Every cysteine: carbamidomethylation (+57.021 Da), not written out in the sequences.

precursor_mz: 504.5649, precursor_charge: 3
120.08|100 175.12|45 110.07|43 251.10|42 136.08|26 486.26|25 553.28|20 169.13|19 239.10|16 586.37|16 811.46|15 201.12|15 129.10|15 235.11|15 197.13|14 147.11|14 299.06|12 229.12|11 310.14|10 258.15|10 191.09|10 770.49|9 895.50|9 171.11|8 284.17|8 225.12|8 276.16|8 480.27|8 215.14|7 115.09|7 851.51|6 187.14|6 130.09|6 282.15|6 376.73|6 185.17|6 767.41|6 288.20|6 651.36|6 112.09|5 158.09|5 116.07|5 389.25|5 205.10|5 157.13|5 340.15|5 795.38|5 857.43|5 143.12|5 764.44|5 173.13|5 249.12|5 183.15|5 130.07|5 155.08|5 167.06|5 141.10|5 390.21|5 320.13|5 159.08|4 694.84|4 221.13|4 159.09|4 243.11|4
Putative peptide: DYDFGFTIGPDHK
Posterior probability: 0.90
Molecular formula: C70H94N16O22; Precursor mass error: +0.0 ppm; Explained intensity: 38%; Backbone bonds with an ion: 4 of 12; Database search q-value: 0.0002; Protein's organism: Streptomyces rimosus; Residues the ladder does not order: D1-F6, T7-I8, G9-D11
Marked peaks:
ion	m/z
y1+ +K	147.11
y2+ +H	284.17
y5+ +GPD	553.28
y7+ +TI	767.41
y1-H2O+	129.10
y1-NH3+	130.09
a2+	251.10
int DFG	320.13
immonium H	110.07
immonium F	120.08
immonium Y	136.08

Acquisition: Sample from Streptomyces rimosus subsp. rimosus. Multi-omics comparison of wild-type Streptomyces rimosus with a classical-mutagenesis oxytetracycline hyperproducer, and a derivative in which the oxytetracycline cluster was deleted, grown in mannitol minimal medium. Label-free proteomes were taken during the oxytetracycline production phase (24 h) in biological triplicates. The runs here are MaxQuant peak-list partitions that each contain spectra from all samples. Sample conditions: material: cells. Proteins were subjected to digestion with trypsin. The measurements were made on Q Exactive HF. Where isotope peaks gave a fragment's charge, it was converted to its singly charged m/z.